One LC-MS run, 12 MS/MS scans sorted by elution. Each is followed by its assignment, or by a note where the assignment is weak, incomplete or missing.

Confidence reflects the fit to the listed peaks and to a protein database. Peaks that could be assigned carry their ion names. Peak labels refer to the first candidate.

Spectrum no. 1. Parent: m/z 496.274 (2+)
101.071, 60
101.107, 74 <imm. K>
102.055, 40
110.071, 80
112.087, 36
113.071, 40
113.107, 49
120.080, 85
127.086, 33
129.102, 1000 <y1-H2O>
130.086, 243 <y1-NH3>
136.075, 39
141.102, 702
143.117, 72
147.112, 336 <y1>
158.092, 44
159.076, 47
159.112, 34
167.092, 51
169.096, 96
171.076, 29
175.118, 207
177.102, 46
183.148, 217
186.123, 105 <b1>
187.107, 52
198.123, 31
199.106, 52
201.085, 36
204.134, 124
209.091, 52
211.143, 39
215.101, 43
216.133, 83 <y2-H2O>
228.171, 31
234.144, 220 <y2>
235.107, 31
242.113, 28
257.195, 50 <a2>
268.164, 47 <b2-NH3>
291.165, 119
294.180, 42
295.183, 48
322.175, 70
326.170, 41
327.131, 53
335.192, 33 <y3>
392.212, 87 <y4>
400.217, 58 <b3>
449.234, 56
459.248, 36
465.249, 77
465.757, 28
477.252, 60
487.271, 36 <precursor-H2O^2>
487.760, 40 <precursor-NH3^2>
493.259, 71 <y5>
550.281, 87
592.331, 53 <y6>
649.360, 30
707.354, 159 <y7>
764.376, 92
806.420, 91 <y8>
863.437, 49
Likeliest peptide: [Carbamidomethyl]-KVDVTGTSK - 75% or none of these - 25%
Precursor neutral mass: 990.533 Da

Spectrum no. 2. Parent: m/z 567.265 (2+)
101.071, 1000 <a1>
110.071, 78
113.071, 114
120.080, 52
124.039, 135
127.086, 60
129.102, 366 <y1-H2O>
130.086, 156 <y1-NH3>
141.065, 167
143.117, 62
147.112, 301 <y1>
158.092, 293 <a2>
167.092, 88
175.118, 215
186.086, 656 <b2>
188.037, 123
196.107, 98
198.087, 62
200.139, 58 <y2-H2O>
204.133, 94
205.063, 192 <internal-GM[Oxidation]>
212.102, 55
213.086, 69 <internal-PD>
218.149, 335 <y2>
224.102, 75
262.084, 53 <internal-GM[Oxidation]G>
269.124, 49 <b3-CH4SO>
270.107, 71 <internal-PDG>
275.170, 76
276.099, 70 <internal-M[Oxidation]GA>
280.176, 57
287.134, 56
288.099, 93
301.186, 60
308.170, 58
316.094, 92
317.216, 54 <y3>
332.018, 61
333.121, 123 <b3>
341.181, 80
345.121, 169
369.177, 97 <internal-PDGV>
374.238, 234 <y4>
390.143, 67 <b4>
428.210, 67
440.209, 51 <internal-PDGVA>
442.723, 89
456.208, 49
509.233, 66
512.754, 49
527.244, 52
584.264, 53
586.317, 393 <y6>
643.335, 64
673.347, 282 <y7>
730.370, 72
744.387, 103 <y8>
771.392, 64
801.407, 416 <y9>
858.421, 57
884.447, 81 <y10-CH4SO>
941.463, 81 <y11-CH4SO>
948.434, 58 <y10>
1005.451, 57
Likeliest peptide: [Carbamidomethyl]-AGM[Oxidation]GASPDGVAK - 75% or none of these - 25%
Precursor neutral mass: 1132.515 Da

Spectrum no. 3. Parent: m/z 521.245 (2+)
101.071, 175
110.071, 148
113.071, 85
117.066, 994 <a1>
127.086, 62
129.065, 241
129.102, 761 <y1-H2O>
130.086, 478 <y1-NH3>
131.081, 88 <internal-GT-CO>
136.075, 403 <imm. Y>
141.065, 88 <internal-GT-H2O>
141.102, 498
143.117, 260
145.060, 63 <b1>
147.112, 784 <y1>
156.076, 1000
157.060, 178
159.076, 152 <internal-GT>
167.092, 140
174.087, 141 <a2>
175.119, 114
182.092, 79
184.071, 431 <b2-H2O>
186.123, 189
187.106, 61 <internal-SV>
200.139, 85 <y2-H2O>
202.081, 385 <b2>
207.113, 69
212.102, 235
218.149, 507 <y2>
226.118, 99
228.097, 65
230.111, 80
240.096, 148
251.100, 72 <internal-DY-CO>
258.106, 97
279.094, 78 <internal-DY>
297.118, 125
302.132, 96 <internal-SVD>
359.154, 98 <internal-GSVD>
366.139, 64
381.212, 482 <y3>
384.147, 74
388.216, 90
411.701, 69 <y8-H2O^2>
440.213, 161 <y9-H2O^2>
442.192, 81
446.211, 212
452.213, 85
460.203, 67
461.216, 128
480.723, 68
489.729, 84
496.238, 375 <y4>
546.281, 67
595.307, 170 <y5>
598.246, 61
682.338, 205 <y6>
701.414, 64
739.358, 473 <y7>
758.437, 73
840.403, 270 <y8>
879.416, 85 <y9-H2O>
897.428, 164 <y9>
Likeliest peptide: [Carbamidomethyl]-SGTGSVDYAK - 90%
Precursor neutral mass: 1040.475 Da

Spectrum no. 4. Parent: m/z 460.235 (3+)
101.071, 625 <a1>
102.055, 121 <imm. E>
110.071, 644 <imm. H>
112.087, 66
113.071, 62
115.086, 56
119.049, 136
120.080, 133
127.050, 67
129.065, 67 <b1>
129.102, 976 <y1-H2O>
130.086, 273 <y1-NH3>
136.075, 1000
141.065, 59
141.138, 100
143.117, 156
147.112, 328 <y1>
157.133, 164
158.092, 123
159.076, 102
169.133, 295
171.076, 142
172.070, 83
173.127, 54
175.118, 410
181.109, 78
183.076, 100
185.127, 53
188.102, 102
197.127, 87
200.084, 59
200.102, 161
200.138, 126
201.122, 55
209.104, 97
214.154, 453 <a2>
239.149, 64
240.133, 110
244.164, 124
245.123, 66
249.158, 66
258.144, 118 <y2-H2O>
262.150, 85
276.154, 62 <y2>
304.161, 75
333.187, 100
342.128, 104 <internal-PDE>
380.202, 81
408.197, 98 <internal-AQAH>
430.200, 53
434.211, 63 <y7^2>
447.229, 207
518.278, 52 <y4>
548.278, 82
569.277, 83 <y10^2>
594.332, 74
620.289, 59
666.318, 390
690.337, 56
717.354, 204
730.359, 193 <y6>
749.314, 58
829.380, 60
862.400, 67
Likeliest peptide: [Carbamidomethyl]-AIAQAHPDELEK - 65% or none of these - 35%
Precursor neutral mass: 1377.683 Da

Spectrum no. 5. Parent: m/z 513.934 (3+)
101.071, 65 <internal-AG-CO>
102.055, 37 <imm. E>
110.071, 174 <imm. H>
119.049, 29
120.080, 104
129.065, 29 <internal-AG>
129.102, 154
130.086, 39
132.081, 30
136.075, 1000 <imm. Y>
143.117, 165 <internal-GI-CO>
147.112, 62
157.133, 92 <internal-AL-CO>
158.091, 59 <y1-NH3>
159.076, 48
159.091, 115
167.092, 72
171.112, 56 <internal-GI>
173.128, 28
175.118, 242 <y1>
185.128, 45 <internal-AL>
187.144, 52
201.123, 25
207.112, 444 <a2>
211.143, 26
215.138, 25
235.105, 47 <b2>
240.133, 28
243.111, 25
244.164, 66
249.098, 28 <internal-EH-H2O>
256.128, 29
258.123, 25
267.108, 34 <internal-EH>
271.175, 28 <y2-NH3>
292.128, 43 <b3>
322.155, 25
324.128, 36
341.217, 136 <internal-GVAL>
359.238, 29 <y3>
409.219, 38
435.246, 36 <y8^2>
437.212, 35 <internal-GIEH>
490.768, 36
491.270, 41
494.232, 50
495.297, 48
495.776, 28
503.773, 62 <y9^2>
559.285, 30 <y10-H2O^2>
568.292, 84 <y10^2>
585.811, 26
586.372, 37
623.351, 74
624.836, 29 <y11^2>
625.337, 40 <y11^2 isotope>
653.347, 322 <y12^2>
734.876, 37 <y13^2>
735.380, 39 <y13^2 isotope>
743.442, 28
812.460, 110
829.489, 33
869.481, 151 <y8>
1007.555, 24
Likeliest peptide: AYGIEHPE[Carbamidomethyl]AGVALR - 50% or AYGIEH[Carbamidomethyl]PEAGVALR - 20% or none of these - 30%
Same sequence; the site is what is uncertain.
Precursor neutral mass: 1538.780 Da

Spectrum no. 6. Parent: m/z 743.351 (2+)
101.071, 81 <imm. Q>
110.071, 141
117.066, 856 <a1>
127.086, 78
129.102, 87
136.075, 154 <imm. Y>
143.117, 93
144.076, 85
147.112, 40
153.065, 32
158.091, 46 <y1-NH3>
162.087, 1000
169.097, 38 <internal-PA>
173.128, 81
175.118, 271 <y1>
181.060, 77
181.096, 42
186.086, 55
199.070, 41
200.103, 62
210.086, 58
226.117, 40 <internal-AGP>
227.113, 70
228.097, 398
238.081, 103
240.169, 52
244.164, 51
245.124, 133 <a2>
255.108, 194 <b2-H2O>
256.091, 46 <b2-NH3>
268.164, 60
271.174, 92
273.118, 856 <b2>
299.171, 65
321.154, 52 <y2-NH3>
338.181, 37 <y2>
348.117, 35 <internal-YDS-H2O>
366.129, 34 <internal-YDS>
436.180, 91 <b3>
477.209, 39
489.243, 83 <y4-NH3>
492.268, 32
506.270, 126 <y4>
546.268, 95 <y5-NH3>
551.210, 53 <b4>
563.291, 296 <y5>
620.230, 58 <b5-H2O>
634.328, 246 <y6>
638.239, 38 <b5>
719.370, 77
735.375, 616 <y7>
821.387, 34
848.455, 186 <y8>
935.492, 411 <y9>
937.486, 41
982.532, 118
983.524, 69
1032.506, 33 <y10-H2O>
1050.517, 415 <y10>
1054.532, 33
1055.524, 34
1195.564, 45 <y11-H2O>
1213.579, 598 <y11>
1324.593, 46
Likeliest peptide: [Carbamidomethyl]-SQYDSITAGPAYR - 70% or none of these - 30%
Precursor neutral mass: 1484.687 Da

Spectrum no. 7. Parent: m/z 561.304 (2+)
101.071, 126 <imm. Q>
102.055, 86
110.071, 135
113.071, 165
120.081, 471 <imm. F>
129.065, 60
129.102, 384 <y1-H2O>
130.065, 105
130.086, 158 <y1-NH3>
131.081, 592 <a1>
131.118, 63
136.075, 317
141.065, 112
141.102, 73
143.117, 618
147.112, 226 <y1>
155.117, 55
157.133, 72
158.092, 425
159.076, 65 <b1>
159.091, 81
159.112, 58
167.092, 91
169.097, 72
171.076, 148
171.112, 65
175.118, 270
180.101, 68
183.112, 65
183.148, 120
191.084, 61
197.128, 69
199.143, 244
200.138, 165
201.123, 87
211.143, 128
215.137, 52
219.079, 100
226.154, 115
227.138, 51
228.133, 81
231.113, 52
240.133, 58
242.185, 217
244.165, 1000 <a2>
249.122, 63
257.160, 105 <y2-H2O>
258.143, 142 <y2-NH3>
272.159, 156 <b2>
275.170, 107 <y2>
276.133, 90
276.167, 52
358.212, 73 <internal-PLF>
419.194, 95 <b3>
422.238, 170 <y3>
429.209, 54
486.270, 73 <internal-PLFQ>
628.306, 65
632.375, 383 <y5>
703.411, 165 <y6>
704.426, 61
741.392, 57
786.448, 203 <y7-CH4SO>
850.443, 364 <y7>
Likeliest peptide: [Carbamidomethyl]-TIM[Oxidation]APLFQK - 80% or none of these - 20%
Precursor neutral mass: 1120.593 Da

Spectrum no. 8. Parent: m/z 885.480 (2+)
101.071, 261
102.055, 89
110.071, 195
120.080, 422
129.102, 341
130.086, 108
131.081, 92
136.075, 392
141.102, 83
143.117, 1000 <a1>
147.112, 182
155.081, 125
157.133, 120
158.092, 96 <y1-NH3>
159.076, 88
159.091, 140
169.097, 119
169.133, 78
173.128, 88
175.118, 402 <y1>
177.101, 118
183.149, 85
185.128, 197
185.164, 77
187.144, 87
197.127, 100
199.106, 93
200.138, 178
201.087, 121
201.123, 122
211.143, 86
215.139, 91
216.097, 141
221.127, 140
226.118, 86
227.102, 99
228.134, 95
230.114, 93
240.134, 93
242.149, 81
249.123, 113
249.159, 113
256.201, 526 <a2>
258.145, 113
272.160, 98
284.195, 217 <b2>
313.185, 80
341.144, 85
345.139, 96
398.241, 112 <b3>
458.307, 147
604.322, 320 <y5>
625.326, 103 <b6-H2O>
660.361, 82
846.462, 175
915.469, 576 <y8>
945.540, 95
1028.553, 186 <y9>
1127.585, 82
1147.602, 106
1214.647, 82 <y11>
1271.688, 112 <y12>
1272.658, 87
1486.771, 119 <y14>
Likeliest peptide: [Carbamidomethyl]-ILNTGSVIPVDGLC[Carbamidomethyl]VR - 70% or none of these - 30%
Precursor neutral mass: 1768.945 Da

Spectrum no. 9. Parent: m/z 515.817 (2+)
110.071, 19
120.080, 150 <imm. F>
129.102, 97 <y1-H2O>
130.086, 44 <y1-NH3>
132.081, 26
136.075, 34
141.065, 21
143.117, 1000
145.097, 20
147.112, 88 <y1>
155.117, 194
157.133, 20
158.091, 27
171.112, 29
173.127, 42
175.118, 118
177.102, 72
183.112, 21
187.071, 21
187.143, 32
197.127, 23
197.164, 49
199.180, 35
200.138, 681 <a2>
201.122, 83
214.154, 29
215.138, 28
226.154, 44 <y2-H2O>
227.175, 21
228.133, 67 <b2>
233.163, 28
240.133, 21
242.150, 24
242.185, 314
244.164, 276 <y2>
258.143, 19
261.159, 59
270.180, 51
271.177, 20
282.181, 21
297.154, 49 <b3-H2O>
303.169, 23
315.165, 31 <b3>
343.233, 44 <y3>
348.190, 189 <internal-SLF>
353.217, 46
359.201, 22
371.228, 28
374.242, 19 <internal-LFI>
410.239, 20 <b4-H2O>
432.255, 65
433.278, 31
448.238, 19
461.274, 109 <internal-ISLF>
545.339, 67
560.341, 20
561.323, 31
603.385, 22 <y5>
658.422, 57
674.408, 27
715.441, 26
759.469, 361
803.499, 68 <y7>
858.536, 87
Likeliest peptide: [Carbamidomethyl]-GISLFIVPK - 35% or [Carbamidomethyl]-GISLFLVPK - 35% or none of these - 30%
Leucine and isoleucine cannot be told apart here.
Precursor neutral mass: 1029.619 Da

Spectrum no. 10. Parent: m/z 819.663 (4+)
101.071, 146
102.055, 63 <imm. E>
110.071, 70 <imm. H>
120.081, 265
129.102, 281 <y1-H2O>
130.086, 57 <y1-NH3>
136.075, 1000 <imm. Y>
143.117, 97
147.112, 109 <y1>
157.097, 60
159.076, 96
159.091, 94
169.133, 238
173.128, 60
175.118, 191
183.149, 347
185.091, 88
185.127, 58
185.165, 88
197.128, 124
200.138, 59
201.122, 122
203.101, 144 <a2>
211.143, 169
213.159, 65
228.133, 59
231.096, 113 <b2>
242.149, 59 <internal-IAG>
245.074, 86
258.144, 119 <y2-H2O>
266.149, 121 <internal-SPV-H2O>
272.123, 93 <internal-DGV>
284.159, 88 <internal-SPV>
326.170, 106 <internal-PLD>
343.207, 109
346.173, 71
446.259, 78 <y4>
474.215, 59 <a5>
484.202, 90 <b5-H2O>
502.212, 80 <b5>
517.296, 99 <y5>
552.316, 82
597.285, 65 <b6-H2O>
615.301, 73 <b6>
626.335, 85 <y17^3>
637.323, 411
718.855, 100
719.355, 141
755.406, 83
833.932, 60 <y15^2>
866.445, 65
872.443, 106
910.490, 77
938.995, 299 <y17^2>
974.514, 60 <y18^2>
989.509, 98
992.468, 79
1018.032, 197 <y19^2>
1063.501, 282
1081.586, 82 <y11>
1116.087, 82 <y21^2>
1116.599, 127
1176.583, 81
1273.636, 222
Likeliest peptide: TEDGVLVDESPVSAPLDYLH[Carbamidomethyl]GHGSLIAGLEK - 25% or TEDGVLVDESPVSAPLDYLHGH[Carbamidomethyl]GSLIAGLEK - 10% or none of these - 65%
Same sequence; the site is what is uncertain.
Precursor neutral mass: 3274.623 Da

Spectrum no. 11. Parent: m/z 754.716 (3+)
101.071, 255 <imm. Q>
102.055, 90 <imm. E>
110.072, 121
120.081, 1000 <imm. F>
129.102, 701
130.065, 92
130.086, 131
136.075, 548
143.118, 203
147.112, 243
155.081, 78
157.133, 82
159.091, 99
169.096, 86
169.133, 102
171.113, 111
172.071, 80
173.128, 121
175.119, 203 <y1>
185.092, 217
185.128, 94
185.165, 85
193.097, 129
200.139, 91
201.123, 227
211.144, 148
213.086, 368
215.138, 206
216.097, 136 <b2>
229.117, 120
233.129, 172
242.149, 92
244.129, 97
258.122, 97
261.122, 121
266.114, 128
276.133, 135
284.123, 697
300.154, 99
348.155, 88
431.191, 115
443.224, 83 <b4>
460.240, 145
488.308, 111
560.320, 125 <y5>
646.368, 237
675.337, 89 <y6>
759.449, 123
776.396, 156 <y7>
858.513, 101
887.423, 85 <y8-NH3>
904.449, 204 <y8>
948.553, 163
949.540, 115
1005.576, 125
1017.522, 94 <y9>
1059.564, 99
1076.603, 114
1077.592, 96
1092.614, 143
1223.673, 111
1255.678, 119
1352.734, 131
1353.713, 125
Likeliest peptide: [Carbamidomethyl]-TGLNLEGLENFIQTDASINR - 35% or none of these - 65%
Precursor neutral mass: 2261.126 Da

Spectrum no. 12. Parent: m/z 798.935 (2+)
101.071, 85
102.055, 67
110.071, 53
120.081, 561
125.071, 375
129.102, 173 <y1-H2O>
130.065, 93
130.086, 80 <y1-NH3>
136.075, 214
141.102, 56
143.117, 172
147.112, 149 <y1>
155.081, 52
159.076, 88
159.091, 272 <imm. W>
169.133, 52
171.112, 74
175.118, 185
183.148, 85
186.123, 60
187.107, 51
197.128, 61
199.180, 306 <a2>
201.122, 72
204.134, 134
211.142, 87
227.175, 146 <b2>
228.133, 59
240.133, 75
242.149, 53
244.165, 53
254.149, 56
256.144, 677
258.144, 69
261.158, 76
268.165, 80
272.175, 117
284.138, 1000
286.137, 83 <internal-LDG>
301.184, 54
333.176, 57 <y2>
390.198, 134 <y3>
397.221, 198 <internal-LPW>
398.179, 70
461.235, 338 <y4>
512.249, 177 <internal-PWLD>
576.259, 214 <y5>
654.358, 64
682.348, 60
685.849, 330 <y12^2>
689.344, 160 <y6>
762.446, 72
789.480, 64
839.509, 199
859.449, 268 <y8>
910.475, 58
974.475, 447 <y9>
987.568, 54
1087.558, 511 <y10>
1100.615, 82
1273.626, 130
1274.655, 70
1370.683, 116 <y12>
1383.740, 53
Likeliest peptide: LLPWLDGLLDAGE[Carbamidomethyl]K - 70% or LLPWLDGLLDAGEK[Carbamidomethyl] - 5% or none of these - 25%
Same sequence; the site is what is uncertain.
Precursor neutral mass: 1595.855 Da

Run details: enzyme=trypsin. MS instrument: Q Exactive HF | fragmentation: HCD.